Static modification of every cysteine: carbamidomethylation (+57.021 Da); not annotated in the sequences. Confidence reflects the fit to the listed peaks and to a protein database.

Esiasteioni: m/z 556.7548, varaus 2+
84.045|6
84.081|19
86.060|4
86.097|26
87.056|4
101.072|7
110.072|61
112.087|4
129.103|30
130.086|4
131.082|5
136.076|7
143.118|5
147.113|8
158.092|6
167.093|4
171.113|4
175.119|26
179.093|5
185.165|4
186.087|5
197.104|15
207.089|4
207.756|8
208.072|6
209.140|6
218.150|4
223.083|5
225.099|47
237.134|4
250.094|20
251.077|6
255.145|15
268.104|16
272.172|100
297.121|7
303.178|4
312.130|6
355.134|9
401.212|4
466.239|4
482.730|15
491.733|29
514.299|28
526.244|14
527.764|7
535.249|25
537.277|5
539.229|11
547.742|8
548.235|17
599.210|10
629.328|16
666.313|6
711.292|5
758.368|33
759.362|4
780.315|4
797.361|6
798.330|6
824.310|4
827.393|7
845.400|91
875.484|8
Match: (+43.01)-SHSEDLEPR
Certainty: 0.90
Competing matches: -
Mods: carbamylation on the N-terminus; Chemical formula: C44H69N15O19; Calculated mass: 1111.4894 Da; Mass error: +5.1 ppm; Share of listed intensity explained: 69%; Bonds covered: 8 of 8; Precursor neutral mass: 1111.495 Da; Order taken from the database: none
Matched peaks:
84.045|6 [immonium E-H2O]
84.081|19 [unknown]
86.060|4 [unknown]
86.097|26 [immonium L/I]
87.056|4 [unknown]
101.072|7 [unknown]
110.072|61 [immonium H]
112.087|4 [immonium R-NH3]
129.103|30 [unknown]
130.086|4 [unknown]
131.082|5 [unknown]
136.076|7 [unknown]
143.118|5 [unknown]
147.113|8 [unknown]
158.092|6 [y1-NH3]
167.093|4 [unknown]
171.113|4 [unknown]
175.119|26 [y1]
179.093|5 [unknown]
185.165|4 [unknown]
186.087|5 [unknown]
197.104|15 [int HS-CO]
207.089|4 [int HS-H2O]
207.756|8 [unknown]
208.072|6 [unknown]
209.140|6 [unknown]
218.150|4 [unknown]
223.083|5 [unknown]
225.099|47 [int HS]
237.134|4 [unknown]
250.094|20 [b2-H2O]
251.077|6 [unknown]
255.145|15 [y2-NH3]
268.104|16 [b2]
272.172|100 [y2]
297.121|7 [unknown]
303.178|4 [unknown]
312.130|6 [unknown]
355.134|9 [b3]
401.212|4 [y3]
466.239|4 [unknown]
482.730|15 [y8-H2O 2+]
491.733|29 [y8 2+]
514.299|28 [y4]
526.244|14 [unknown]
527.764|7 [unknown]
535.249|25 [unknown]
537.277|5 [unknown]
539.229|11 [unknown]
547.742|8 [p-H2O 2+]
548.235|17 [p-NH3 2+]
599.210|10 [b5]
629.328|16 [y5]
666.313|6 [unknown]
711.292|5 [unknown]
758.368|33 [y6]
759.362|4 [unknown]
780.315|4 [unknown]
797.361|6 [unknown]
798.330|6 [unknown]
824.310|4 [unknown]
827.393|7 [y7-H2O]
845.400|91 [y7]
875.484|8 [unknown]

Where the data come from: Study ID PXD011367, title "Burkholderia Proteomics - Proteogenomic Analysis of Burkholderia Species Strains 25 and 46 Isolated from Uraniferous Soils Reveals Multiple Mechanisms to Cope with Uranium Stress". Organism: Burkholderia sp. H5.7(2011). Sample details: strain: SRS-46; genome: SAMN08567954; material: cells; treatment: untreated (no uranium); dose: 0 µM uranium; time: 1 day; medium: 4 M medium with 0.04% yeast extract. The digest was prepared with trypsin. Analysis was carried out on Q Exactive.